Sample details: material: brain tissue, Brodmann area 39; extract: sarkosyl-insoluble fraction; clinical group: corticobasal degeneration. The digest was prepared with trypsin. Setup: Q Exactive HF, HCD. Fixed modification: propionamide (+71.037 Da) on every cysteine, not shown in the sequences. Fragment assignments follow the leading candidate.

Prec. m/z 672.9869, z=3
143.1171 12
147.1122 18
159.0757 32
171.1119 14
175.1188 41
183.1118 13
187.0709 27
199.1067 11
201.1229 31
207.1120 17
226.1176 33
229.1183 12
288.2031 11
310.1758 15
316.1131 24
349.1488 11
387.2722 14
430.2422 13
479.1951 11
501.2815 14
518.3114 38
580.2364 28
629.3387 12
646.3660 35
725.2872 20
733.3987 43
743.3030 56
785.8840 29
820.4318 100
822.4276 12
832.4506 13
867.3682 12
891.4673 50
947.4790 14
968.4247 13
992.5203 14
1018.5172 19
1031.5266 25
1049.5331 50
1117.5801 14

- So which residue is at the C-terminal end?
  Arginine, R.

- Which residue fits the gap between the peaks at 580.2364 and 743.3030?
  They sit 163.0666 apart, and that matches tyrosine (Y) (residue mass 163.0633).

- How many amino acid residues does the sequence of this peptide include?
  18 amino acid residues.

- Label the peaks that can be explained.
  159.0757 [int GT] | 171.1119 [a2] | 175.1188 [y1] | 199.1067 [b2] | 226.1176 [int PQ] | 288.2031 [y2] | 387.2722 [y3] | 479.1951 [int PSFM(ox)] | 501.2815 [y4-NH3] | 518.3114 [y4] | 580.2364 [b5] | 629.3387 [y5-NH3] | 646.3660 [y5] | 725.2872 [b6-H2O] | 733.3987 [y6] | 743.3030 [b6] | 820.4318 [y7] | 891.4673 [y8] | 968.4247 [b8] | 992.5203 [y9] | 1031.5266 [y10-H2O] | 1049.5331 [y10]

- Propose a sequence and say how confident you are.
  {"TPSFM(ox)YPQGTASSQMVLR": 0.99}
Looks chimeric with: EVVADSVWVDVK (2+, m/z 673.35): 147.1122 [y1] | 229.1183 [b2] | 832.4506 [y7] | 947.4790 [y8] | 1018.5172 [y9] | 1117.5801 [y10]